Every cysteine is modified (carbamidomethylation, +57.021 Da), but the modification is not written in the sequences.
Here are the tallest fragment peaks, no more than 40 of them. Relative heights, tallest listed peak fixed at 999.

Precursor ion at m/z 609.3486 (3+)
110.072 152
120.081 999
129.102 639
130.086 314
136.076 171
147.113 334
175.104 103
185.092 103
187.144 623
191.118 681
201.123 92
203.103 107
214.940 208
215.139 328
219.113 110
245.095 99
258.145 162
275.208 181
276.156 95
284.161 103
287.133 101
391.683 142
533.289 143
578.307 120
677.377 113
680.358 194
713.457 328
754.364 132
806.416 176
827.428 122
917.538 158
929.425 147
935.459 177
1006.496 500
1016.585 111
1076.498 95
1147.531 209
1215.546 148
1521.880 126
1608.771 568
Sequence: ESAQDILN[Deamidated]LKPLIDKK - 40%; alternatively ESAQ[Deamidated]DILNLKPLIDKK - 10%; alternatively something unlisted - 50%
Precursor neutral mass: 1825.024 Da
Identified fragments (top candidate):
129.102,y1-H2O
130.086,y1-NH3
147.113,y1
275.208,y2
713.457,y6
1521.880,y13-NH3

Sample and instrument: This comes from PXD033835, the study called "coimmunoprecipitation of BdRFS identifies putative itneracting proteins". Source species: Brachypodium distachyon. Recorded for this sample: material: leaf; health: healthy; extract: co-immunoprecipitation eluate, in-gel trypsin digest. Protease used: trypsin. Run on Q Exactive HF. Peaks come from MaxQuant's processed lists, in which most multiply charged fragments are given as 1+.